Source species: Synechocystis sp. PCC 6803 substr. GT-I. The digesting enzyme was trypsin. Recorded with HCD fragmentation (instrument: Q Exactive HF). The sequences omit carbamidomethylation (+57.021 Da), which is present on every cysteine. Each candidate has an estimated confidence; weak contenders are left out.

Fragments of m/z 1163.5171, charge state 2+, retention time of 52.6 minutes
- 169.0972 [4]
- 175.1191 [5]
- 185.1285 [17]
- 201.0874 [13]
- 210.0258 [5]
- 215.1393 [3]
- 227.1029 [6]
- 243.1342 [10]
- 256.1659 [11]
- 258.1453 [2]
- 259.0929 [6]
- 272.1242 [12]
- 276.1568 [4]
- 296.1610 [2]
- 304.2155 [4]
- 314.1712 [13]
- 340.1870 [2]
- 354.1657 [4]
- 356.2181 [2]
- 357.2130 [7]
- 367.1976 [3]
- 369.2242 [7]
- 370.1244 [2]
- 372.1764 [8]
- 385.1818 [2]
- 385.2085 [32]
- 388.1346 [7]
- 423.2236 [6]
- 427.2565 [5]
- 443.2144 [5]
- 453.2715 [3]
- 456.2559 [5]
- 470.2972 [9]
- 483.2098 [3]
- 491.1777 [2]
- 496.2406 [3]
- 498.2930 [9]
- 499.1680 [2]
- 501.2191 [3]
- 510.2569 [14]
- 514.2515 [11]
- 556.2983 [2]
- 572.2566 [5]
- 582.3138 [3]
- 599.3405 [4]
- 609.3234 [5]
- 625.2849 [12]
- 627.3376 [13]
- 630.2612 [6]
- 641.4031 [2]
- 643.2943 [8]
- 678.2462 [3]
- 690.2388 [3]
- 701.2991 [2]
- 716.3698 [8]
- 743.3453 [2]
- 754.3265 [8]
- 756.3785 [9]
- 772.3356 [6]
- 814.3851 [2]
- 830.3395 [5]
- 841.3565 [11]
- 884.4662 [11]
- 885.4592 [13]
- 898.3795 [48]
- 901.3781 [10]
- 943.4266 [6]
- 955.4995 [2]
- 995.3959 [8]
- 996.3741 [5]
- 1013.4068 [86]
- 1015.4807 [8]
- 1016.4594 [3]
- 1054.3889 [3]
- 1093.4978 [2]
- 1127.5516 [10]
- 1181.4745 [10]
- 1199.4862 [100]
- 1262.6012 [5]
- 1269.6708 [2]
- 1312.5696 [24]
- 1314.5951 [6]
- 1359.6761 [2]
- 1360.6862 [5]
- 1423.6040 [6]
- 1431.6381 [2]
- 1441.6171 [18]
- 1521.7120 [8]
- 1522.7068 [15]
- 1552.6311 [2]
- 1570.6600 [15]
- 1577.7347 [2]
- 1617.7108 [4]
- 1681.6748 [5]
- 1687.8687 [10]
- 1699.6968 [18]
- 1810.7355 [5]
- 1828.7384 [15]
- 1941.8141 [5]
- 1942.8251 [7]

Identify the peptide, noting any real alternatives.
1) LAAELEEEEIWN(deam)GSEDSFEK, probability 99%

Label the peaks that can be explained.
b2 185.1285 | internal AE 201.0874 | internal EL-CO 215.1393 | internal EL 243.1342 | b3 256.1659 | y2-H2O 258.1453 | internal EE 259.0929 | internal AAE 272.1242 | y2 276.1568 | internal AEL-H2O 296.1610 | internal AEL 314.1712 | internal ELE-H2O 354.1657 | a4 357.2130 | b4-H2O 367.1976 | internal EEE-H2O 370.1244 | internal ELE 372.1764 | b4 385.2085 | internal EEE 388.1346 | y3 423.2236 | internal AELE 443.2144 | a5 470.2972 | b5 498.2930 | internal ELEE 501.2191 | y4 510.2569 | a6 599.3405 | b6-H2O 609.3234 | y5 625.2849 | b6 627.3376 | y6 754.3265 | b7 756.3785 | y7 841.3565 | y8 898.3795 | y9-H2O 995.3959 | y9-NH3 996.3741 | y9 1013.4068 | b10 1127.5516 | y10-H2O 1181.4745 | y10 1199.4862 | y11 1312.5696 | y12-H2O 1423.6040 | y12 1441.6171 | y13 1570.6600 | y14-H2O 1681.6748 | y14 1699.6968 | y15-H2O 1810.7355 | y15 1828.7384 | y16 1941.8141 | y16 isotope 1942.8251

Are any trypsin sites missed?
None were missed.

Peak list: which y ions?
y2, y3, y4, y5, y6, y7, y8, y9, y10, y11, y12, y13, y14, y15 and y16.

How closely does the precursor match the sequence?
Expected m/z 1163.5159; deviation +1.0 ppm.